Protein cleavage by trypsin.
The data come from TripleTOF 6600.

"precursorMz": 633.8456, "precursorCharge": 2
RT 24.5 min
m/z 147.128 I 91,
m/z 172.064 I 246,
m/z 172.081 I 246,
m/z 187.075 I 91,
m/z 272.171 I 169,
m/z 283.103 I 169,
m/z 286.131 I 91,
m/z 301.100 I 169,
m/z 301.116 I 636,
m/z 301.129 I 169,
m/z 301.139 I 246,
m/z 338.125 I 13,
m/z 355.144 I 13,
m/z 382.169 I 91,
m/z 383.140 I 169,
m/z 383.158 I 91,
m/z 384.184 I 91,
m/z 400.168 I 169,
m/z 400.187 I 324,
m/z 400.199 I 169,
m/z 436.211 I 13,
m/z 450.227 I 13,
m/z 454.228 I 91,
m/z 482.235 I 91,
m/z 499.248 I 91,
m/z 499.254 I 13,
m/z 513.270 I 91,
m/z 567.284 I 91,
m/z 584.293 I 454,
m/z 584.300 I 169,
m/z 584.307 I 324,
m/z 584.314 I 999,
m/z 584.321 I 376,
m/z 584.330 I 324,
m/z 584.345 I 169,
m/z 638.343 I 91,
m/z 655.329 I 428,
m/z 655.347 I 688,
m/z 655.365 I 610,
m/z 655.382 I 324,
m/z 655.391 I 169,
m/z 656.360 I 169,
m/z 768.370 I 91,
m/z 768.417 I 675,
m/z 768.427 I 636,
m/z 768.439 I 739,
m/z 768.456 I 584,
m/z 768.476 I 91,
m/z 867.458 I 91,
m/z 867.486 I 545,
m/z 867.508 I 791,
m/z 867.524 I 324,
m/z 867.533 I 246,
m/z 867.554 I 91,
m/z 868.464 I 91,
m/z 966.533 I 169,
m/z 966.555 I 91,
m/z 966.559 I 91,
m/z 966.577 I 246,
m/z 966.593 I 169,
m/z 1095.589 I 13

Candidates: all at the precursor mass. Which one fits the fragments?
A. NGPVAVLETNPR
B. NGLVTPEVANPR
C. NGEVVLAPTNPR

C, sequence NGEVVLAPTNPR. For the b and y ions, the match counts are 2 for A, 2 for B and 10 for C.

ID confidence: 0.99
Ions assigned: {"y5": 584.314, "y8": 867.508, "y7": 768.439, "y6": 655.347, "b3": 301.116, "b4": 400.187, "y9": 966.577, "y2": 272.171, "b3-H2O": 283.103, "b4-H2O": 382.169, "b4-NH3": 383.158, "internal APTN": 384.184, "b5-NH3": 482.235, "b5": 499.248, "y5-NH3": 567.284, "y6-NH3": 638.343, "y10": 1095.589}